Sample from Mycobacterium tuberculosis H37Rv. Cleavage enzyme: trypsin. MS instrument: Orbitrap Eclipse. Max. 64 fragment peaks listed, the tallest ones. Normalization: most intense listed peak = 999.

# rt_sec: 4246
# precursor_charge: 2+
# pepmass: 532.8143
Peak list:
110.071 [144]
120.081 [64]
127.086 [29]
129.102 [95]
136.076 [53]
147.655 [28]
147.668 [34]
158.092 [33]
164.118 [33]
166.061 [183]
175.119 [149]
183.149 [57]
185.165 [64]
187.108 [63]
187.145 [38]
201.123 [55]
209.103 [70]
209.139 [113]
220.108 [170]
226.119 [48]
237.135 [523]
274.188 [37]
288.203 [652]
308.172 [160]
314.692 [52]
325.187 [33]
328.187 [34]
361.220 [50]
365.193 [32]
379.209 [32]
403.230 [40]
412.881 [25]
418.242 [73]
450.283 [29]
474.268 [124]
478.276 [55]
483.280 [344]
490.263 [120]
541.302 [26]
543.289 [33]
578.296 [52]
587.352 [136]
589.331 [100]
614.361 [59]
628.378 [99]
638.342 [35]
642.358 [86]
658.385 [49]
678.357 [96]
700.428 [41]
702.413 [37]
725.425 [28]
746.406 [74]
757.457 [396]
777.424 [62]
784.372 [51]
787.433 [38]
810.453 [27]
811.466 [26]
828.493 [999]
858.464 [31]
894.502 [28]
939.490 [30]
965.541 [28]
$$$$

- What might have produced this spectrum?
  - VHAGLLADLR: firm, 99%

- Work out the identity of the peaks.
  828.49 = y(8); 288.20 = y(2); 237.14 = b(2); 757.46 = y(7); 483.28 = y(9)²⁺; 308.17 = b(3); 175.12 = y(1); 110.07 = imm. H; 587.35 = y(5); 474.27 = y(4); 209.14 = a(2); 209.10 = internal-HA; 777.42 = b(8); 478.28 = b(5); 700.43 = y(6); 403.23 = y(3); 158.09 = y(1)-NH3; 365.19 = b(4); 379.21 = internal-HAGL; 450.28 = a(5); 811.47 = y(8)-NH3